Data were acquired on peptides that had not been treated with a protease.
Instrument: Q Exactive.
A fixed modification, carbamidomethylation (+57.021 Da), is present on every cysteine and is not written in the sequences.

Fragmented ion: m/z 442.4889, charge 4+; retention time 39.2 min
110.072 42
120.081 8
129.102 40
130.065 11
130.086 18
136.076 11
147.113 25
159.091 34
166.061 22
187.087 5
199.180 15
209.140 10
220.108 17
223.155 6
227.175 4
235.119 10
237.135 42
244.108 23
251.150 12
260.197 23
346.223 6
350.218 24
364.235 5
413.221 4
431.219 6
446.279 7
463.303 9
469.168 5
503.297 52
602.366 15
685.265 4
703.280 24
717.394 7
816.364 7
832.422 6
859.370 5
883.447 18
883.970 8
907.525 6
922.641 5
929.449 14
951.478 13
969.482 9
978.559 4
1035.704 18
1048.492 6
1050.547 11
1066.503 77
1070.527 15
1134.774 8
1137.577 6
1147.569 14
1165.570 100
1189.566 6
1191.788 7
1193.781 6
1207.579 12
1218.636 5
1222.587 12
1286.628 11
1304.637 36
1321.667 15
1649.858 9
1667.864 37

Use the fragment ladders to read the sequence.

The precursor appears at m/z 442.4889 with charge 4+; its neutral mass is 1765.926 Da.

The y ladder begins at 19.018 (water plus a proton) and is read from the C-terminus:
y1 147.113: +128.095 = K
y2 260.197: +113.084 = L/I
y3 446.279: +186.082 = W
y4 503.297: +57.018 = G
y5 602.366: +99.069 = V
y6 717.394: +115.028 = D
y7 832.422: +115.028 = D
y8 969.482: +137.060 = H
y9 1070.527: +101.045 = T
y10 1207.579: +137.052 = H
y11 1304.637: +97.058 = P
y(n) 1667.864: +363.227 = a stretch that the mass alone does not identify
Whole peptide (MH+) minus the last y ion: 99.07 = V

b series from the N-terminal end, starting value H+ (1.007):
b2 237.135: +236.128 = a gap that fits H + V (order open)
b3 350.218: +113.083 = L/I
b4 463.303: +113.085 = L/I
b(n) 1050.547: +587.244 = a stretch that the mass alone does not identify
b(n) 1165.570: +115.023 = D
b(n) 1321.667: +156.097 = a gap that fits R, or G + V (order open)
MH+ less water exceeds the last b ion by 427.26, corresponding to a stretch that the mass alone does not identify

Across the two ladders, b 237.135 to the complement of y 1667.864: 137.06 = H

Assigned peptide VHLLPHTHDDVGWLK, theoretical mass 1765.926 Da. These steps cannot tell L from I.

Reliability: 99%
Assignments: y1 = 147.113 | y2 = 260.197 | y3 = 446.279 | y4 = 503.297 | y5 = 602.366 | y6 = 717.394 | y7 = 832.422 | y8 = 969.482 | y9 = 1070.527 | y10 = 1207.579 | y11 = 1304.637 | y14 = 1667.864 | b2 = 237.135 | b3 = 350.218 | b4 = 463.303 | b9 = 1050.547 | b10 = 1165.570 | b12 = 1321.667 | y1-18 = 129.102 | y1-17 = 130.086 | y10-18 = 1189.566 | y11-18 = 1286.628 | y14-18 = 1649.858 | b10-18 = 1147.569 | a2 = 209.140 | a10 = 1137.577 | p^2 = 883.970 | int LL-28 = 199.180 | int HL-28 = 223.155 | int LL = 227.175 | int PH = 235.119 | int GW = 244.108 | int HL = 251.150 | int HLL = 364.235 | int THDD = 469.168 | int PHTHDD = 703.280 | H immonium = 110.072 | W immonium = 159.091